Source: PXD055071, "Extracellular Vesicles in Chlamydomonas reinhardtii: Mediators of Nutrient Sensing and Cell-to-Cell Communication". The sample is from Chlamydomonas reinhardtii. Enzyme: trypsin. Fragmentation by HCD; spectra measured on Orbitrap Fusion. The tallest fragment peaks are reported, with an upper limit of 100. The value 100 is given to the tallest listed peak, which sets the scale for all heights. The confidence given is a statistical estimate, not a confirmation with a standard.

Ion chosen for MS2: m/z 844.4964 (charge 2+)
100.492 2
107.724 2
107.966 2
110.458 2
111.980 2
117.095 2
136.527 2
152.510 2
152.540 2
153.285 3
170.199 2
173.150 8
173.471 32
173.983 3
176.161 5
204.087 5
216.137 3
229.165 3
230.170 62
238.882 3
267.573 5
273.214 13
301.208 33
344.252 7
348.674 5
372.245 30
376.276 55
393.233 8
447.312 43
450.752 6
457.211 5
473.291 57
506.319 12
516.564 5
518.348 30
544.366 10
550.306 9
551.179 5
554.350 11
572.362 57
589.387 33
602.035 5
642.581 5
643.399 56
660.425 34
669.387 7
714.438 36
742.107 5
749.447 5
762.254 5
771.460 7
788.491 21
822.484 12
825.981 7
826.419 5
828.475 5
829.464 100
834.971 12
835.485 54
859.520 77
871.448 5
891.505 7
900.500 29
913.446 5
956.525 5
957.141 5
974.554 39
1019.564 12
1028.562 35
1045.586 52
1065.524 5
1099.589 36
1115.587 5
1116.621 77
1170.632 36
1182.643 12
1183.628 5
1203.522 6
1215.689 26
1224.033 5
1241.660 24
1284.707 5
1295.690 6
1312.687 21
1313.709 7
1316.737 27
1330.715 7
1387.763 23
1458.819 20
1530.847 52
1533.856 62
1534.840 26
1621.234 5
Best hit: (tmt)-AATVAADAQAAAAK(tmt)
ID confidence: 90%
Molecular formula: C67[13C]8H128N18[15N]2O23; Theoretical neutral mass: 1686.9670 Da; Precursor mass error: +6.6 ppm; Share of listed intensity explained: 72%; Cleavages seen: 13 of 13; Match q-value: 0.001; Taxon: Chlamydomonas reinhardtii
Fragment assignments: b7 = 829.464, y7 = 859.520, y10 = 1116.621, cleaved tag = 230.170, b4 = 572.362, b3 = 473.291, b5 = 643.399, y1 = 376.276, parent-H2O^2 = 835.485, y9 = 1045.586, y2 = 447.312, y8 = 974.554, b10 = 1099.589, b6 = 714.438, b11 = 1170.632, b9 = 1028.562, y5 = 660.425, b1 = 301.208, y4 = 589.387, y3 = 518.348, b2 = 372.245, b8 = 900.500, y12 = 1316.737, y11 = 1215.689, b12 = 1241.660, y13 = 1387.763, y6 = 788.491, a1 = 273.214, b4-H2O = 554.350, a4 = 544.366, y10-NH3^2 = 550.306, a2 = 344.252, y6-NH3 = 771.460, b13-NH3 = 1295.690